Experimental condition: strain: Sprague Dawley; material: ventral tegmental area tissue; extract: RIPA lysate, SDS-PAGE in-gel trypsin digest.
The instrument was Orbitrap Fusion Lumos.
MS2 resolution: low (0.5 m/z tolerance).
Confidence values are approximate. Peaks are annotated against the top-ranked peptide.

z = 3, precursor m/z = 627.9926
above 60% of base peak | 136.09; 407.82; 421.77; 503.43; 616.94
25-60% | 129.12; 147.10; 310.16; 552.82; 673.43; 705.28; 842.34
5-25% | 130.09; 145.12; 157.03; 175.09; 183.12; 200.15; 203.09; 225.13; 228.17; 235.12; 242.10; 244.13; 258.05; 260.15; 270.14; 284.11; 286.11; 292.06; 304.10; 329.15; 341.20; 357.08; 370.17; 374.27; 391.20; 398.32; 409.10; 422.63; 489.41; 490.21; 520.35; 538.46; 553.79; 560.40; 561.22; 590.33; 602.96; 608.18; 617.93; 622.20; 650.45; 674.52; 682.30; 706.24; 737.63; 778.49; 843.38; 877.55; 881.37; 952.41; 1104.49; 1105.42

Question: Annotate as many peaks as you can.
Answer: 147.10 (y1) | 310.16 (y2) | 409.10 (y3) | 650.45 (y5) | 778.49 (y6) | 877.55 (y7) | 183.12 (b3²⁺) | 590.33 (b5) | 705.28 (b6) | 842.34 (b7) | 421.77 (b7²⁺) | 503.43 (b8²⁺) | 1104.49 (b9) | 552.82 (b9²⁺) | 616.94 (b10²⁺) | 673.43 (b11²⁺) | 737.63 (b12²⁺) | 129.12 (y1-H2O) | 391.20 (y3-H2O) | 622.20 (p-H2O³⁺) | 136.09 (immonium Y) | 706.24 (b6 13C) | 843.38 (b7 13C) | 1105.42 (b9 13C)

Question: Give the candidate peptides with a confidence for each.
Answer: [-17.0265]-QPRPQDHYVQLQVYK
P(correct): 0.99

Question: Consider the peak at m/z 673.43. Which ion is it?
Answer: The peak at m/z 673.43 is the ion b11²⁺, which here means the first 11 residues (QPRPQDHYVQL), charge 2+.